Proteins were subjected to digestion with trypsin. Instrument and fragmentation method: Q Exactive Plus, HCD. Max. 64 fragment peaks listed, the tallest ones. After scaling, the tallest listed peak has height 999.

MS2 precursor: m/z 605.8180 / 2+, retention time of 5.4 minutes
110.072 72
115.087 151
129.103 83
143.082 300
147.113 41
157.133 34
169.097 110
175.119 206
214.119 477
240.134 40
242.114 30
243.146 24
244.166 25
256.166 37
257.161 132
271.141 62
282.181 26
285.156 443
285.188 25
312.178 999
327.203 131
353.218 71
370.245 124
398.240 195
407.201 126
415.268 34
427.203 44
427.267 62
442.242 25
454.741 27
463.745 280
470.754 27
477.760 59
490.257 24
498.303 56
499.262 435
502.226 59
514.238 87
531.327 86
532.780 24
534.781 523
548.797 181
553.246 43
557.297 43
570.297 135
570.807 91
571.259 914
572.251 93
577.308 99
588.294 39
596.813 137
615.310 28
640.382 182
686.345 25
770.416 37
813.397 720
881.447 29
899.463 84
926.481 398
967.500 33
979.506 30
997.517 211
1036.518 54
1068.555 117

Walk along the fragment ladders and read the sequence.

A precursor at m/z 605.8180 with charge 2+ means a neutral mass of 1209.621 Da.

Series: y; read from: C-terminus; start: water plus a proton (19.018):
y1 175.119: +156.101 = R
y2 312.178: +137.059 = H
y3 427.203: +115.025 = D
y4 514.238: +87.035 = S
y5 571.259: +57.021 = G
y? 813.397: +242.138 = a gap (could be E + L/I, or K + N, in either order)
y? 926.481: +113.084 = L/I
y? 997.517: +71.036 = A
y? 1068.555: +71.038 = A
Beyond the last y ion, up to the whole peptide (MH+): 142.07 = tentatively A + A

b ions: N-terminus first, starting mass one proton (1.007):
b2 143.082: +142.075 = tentatively A + A
b3 214.119: +71.037 = A
b4 285.156: +71.037 = A
b5 398.240: +113.084 = L/I
b? 640.382: +242.142 = a gap (could be E + L/I, or K + N, in either order)
b? 899.463: +259.081 = a gap (could be M + Q, in either order)
b? 1036.518: +137.055 = H
Whole peptide (MH+, less water) minus the last b ion: 156.10 = R

Combined: <142.075>AAL<242.142>GSDHR. These steps give only the mass of each gap. Each L may be isoleucine.

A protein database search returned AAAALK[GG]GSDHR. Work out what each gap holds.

AA weighs 142.074, for the gap of 142.075.
K[GG] weighs 242.138, for the gap of 242.142.
Total: 1209.621 Da calculated, 1209.621 Da from the precursor.

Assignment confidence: confident, 99%
Peak labels: 175.119 y1; 312.178 y2; 427.203 y3; 514.238 y4; 571.259 y5; 813.397 y6; 407.201 y6++; 926.481 y7; 463.745 y7++; 997.517 y8; 499.262 y8++; 1068.555 y9; 534.781 y9++; 570.297 y10++; 143.082 b2; 214.119 b3; 285.156 b4; 398.240 b5; 640.382 b6; 899.463 b9; 1036.518 b10; 553.246 y5-H2O; 454.741 y7-H2O++; 979.506 y8-H2O; 490.257 y8-H2O++; 881.447 b9-H2O; 115.087 a2; 257.161 a4; 370.245 a5; 596.813 precursor-H2O++; 256.166 internal-AAL; 327.203 internal-AAAL; 427.267 internal-ALK[GG]; 498.303 internal-AALK[GG]; 502.226 internal-K[GG]GSD; 110.072 immonium H